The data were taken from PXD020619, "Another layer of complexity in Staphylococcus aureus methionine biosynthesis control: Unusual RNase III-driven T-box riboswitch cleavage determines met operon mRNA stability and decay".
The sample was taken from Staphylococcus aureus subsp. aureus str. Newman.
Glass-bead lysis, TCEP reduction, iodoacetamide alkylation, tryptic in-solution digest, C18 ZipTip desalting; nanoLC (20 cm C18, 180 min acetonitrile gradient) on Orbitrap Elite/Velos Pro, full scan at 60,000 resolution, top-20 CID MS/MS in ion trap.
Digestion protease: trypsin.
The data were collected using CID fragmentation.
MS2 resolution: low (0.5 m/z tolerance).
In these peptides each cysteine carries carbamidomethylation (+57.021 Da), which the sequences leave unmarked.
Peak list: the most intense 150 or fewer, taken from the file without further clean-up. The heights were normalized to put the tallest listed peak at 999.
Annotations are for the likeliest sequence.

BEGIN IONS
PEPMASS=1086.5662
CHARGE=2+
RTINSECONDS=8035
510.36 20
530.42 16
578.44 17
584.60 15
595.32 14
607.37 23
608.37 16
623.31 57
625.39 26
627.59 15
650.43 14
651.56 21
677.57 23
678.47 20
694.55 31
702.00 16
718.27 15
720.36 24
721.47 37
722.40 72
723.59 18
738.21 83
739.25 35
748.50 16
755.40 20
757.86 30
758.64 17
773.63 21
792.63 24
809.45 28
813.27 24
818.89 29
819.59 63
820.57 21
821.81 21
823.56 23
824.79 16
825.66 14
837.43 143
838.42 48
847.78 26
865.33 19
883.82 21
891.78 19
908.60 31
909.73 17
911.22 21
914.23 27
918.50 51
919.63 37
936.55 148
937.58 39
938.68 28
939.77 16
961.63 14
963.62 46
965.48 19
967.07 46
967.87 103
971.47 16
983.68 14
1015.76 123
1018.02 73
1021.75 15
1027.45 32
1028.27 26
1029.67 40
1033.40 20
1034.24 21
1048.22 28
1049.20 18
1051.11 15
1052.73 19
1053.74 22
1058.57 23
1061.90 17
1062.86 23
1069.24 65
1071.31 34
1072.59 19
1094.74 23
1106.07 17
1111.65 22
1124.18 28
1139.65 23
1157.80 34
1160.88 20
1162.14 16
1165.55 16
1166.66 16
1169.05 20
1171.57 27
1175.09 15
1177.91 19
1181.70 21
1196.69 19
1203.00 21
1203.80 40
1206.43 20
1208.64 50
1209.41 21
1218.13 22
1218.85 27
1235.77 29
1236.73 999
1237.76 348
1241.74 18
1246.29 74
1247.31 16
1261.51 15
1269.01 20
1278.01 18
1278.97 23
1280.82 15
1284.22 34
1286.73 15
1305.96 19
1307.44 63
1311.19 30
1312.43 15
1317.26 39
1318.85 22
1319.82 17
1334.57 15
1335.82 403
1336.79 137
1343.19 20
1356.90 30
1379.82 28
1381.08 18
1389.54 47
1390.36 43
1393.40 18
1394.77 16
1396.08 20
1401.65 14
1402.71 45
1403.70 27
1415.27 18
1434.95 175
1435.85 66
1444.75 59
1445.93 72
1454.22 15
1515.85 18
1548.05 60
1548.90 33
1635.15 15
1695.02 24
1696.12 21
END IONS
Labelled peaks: 1139.65 y10; 1236.73 y11 +P; 1335.82 y12 +V; 1434.95 y13 +V; 1548.05 y14 +L; 1695.02 y15 +F; 625.39 b6; 738.21 b7 +L; 837.43 b8 +V; 936.55 b9 +V; 1318.85 y12-17; 607.37 b6-18; 720.36 b7-18; 819.59 b8-18; 918.50 b9-18; 1015.76 b10-18; 809.45 a8; 908.60 a9; 739.25 b7 13C; 820.57 b8-18 13C; 838.42 b8 13C; 919.63 b9-18 13C; 937.58 b9 13C; 1237.76 y11 13C; 1319.82 y12-17 13C; 1336.79 y12 13C; 1435.85 y13 13C; 1548.90 y14 13C; 1696.12 y15 13C
Peptide: DAGYAFLVVPSNIFTGEHVK[Label:13C(6)15N(2)]
Match probability: 0.90
Modified residues: a heavy SILAC label on K20
Mass error: +1.7 ppm
Bond coverage: 6 of 19
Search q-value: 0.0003
Source protein: Uncharacterized protein (NWMN_1606, A0A0H3KH13)